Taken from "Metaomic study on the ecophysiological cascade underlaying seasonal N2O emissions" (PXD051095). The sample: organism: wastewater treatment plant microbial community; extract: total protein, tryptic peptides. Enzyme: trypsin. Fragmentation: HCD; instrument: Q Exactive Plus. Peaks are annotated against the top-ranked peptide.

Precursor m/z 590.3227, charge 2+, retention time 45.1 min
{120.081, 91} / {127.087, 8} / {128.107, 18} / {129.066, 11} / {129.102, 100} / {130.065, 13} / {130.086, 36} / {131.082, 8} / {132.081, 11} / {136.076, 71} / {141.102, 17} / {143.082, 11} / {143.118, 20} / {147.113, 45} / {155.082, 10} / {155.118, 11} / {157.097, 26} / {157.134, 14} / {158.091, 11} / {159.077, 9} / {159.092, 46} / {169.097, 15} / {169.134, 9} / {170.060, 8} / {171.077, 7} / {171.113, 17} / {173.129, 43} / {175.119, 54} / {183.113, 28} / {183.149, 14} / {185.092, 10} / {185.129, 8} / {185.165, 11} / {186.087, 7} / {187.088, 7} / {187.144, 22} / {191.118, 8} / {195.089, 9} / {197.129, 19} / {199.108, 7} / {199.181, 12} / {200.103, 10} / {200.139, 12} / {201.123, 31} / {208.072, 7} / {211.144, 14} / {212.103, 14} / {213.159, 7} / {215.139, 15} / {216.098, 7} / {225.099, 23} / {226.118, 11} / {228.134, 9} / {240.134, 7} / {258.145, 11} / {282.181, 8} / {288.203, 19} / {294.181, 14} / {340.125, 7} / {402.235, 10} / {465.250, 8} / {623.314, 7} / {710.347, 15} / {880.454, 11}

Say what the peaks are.
y1	147.11
y2	294.18
y5	465.25
y7	623.31
y8	710.35
y10	880.45
b2	201.12
y1-H2O	129.10
y1-NH3	130.09
b2-H2O	183.11
b3-H2O	282.18
a2	173.13
int GTG	216.10
int TVG-H2O	240.13
int TVG	258.15
Imm-F	120.08

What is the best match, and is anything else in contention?
VTVGISGTGGGFK
Estimated probability: 99%

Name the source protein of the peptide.
Phosphate-binding protein (SAMN05421863_102734, A0A1I4QMN0, Nitrosomonas communis), residues 60 to 72 (not unique: other genes encoding it, 9).

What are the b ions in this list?
b2.

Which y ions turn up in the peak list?
y1, y2, y5, y7, y8 and y10.